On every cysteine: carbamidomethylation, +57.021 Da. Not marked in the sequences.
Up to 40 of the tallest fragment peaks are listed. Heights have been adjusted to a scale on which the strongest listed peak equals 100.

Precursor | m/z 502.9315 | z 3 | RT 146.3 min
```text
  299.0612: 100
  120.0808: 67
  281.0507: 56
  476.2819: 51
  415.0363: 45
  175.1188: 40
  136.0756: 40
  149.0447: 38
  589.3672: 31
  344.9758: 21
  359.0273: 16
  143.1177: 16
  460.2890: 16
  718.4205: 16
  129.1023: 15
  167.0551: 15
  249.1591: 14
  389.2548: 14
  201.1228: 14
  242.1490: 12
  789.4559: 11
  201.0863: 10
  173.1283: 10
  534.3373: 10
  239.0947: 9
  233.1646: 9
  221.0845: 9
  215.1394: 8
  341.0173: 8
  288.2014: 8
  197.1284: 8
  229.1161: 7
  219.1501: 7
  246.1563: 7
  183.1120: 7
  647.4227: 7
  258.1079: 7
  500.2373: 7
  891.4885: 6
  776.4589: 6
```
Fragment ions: immonium F = 120.08; y1 = 175.12; b2 = 242.15; y2 = 288.20; y3 = 389.25; y4 = 476.28; b4 = 500.24; y5 = 589.37; y6 = 718.42; y7 = 789.46
First choice: LQEEFAAELSTLR
Confidence in the match: 99%
Modifications: none
Chemical formula: C66H107N17O23
Theoretical neutral mass: 1505.7726 Da
Precursor mass error: +0.1 ppm
Bonds covered: 9 of 12
Neutral mass: 1505.773 Da

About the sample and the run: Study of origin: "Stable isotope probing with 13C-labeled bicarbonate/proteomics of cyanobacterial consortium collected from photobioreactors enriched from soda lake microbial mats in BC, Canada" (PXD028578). Experimental condition: organism: cyanobacterial consortium (Candidatus Phormidium alkaliphilum with heterotrophic bacteria); material: cell pellet; treatment: 13C-bicarbonate (2% 13C); setting: stirred photobioreactor, 16:8 h light:dark. Protease: trypsin. Fragment spectra were generated by HCD and measured on Q Exactive.